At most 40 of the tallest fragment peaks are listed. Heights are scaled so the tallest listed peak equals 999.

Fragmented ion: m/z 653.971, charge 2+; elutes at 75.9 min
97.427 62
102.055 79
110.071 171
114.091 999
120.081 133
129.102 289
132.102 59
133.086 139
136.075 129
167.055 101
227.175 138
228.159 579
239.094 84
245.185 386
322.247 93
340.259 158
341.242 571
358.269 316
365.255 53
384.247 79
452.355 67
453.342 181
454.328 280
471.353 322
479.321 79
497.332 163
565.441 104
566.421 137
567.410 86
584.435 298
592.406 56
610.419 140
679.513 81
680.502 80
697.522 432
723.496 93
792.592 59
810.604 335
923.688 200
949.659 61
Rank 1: ALRRLLLLLLL
Est. probability: 99%
PTMs: none; Formula: C63H119N17O12; Bond coverage: 7 of 10; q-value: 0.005; Measured neutral mass: 1305.927 Da
Peak annotations:
| m/z | ion |
|---|---|
| 114.091 | y1-H2O |
| 132.102 | y1 |
| 227.175 | y2-H2O |
| 245.185 | y2 |
| 340.259 | y3-H2O |
| 358.269 | y3 |
| 453.342 | y4-H2O |
| 471.353 | y4 |
| 479.321 | b4-H2O |
| 497.332 | b4 |
| 584.435 | y5 |
| 592.406 | b5-H2O |
| 610.419 | b5 |
| 697.522 | y6 |
| 723.496 | b6 |
| 810.604 | y7 |
| 949.659 | b8 |

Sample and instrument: The sample originates from Homo sapiens. The sample: material: kidney tumour tissue; clinical group: renal cell carcinoma; extract: HLA class I immunopeptides (W6/32 immunoprecipitation); fraction: 3. There was no protease digestion in this experiment. Spectrometer: Q Exactive HF.